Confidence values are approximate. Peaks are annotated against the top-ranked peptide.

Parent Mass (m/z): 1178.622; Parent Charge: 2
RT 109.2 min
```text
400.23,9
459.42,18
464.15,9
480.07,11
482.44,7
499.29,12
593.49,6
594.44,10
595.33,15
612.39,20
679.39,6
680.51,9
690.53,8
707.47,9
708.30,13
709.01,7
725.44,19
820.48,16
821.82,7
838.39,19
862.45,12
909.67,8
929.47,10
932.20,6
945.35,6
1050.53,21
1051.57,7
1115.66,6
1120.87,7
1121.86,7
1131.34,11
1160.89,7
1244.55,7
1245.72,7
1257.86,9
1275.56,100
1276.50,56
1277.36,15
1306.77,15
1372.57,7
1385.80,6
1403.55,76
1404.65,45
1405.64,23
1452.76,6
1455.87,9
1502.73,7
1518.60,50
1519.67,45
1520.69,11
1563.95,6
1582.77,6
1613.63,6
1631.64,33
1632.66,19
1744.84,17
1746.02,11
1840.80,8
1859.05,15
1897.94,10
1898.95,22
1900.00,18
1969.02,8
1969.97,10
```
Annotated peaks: y4 459.42, y8 862.45, y10 1050.53, y12 1275.56, y13 1403.55, y14 1518.60, y15 1631.64, y16 1744.84, y17^2 929.47, b4 400.23, b5 499.29, b6 612.39, b7 725.44, b8 838.39, b12 1306.77, b18 1897.94, b19 1969.02, y13-H2O 1385.80, y15-H2O 1613.63, b5-NH3 482.44, b6-H2O 594.44, b6-NH3 595.33, b7-H2O 707.47, b7-NH3 708.30, b8-H2O 820.48, b15-H2O 1563.95, y10 M+1 1051.57, y12 M+1 1276.50, y13 M+1 1404.65, y14 M+1 1519.67, y15 M+1 1632.66, y16 M+1 1746.02, b19 M+1 1969.97
Top hit: DINGVLLLDKPQGMSSNDALQK (prob. 99%)
Mods: none
Molecular formula: C100H170N28O35S
Monoisotopic mass: 2355.2104 Da
Share of listed intensity explained: 72%
Source protein: tRNA pseudouridine synthase B (truB, P60342)
Position in protein: 10-31
Observed mass: 2355.229 Da

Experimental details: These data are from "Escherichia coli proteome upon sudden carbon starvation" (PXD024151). The sample was sourced from Escherichia coli. The study compares the proteome of Escherichia coli in exponential growth in LB with cells that were suddenly shifted to carbon-free M9 salts for 4 hours. Each condition has two biological replicates, analysed label-free. Sample conditions: material: cells. Digestion was done with trypsin. Data were collected with CID fragmentation on LTQ Orbitrap Elite. Expect fragment mass errors of up to 0.5 m/z.